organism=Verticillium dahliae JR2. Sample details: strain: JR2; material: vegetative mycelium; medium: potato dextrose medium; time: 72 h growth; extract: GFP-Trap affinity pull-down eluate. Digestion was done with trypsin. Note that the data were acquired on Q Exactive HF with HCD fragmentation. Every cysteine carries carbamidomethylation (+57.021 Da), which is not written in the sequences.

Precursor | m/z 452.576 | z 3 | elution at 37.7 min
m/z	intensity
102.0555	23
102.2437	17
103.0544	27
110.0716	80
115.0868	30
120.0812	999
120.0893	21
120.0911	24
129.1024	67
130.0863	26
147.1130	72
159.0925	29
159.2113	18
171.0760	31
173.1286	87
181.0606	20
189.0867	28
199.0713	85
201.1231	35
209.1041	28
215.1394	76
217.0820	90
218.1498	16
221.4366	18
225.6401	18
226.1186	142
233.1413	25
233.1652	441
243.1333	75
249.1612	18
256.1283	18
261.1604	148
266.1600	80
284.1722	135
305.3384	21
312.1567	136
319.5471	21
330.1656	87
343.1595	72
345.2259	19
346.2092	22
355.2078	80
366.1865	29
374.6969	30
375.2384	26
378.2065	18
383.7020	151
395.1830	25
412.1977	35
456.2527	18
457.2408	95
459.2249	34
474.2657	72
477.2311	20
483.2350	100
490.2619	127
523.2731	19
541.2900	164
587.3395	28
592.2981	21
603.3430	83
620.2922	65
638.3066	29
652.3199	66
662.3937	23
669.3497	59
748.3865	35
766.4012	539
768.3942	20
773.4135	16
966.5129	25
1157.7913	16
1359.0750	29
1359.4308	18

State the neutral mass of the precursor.
The m/z less the proton mass (1.00728), all multiplied by 3, is 1354.706 Da.

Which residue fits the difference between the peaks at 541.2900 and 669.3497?
A difference of 128.0597 is observed; it matches glutamine (Q), residue mass 128.0586.

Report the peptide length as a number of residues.
11 amino acid residues.

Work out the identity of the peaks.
{"y1": 147.1130, "y2": 284.1722, "y3": 355.2078, "y4": 541.2900, "y5": 669.3497, "y6": 766.4012, "y6^2": 383.7020, "y8": 966.5129, "b2": 261.1604, "b4": 477.2311, "y1-H2O": 129.1024, "y1-NH3": 130.0863, "y2-H2O": 266.1600, "y5-NH3": 652.3199, "b4-H2O": 459.2249, "a2": 233.1652, "int SI-CO": 173.1286, "int ES-CO": 189.0867, "int ES-H2O": 199.0713, "int SI": 201.1231, "int AH": 209.1041, "int LE-CO": 215.1394, "int ES": 217.0820, "int PQ": 226.1186, "int LE": 243.1333, "int LES-H2O": 312.1567, "int LES": 330.1656, "int WAH": 395.1830, "int PQW": 412.1977, "int PQWA": 483.2350, "int PQWAH": 620.2922, "imm E": 102.0555, "imm H": 110.0716, "imm F": 120.0812, "imm W": 159.0925}

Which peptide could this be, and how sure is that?
FLESIPQWAHK, 99%

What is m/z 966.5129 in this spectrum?
mz=966.5129; ion=y8; description=the last 8 residues (SIPQWAHK), charge 1+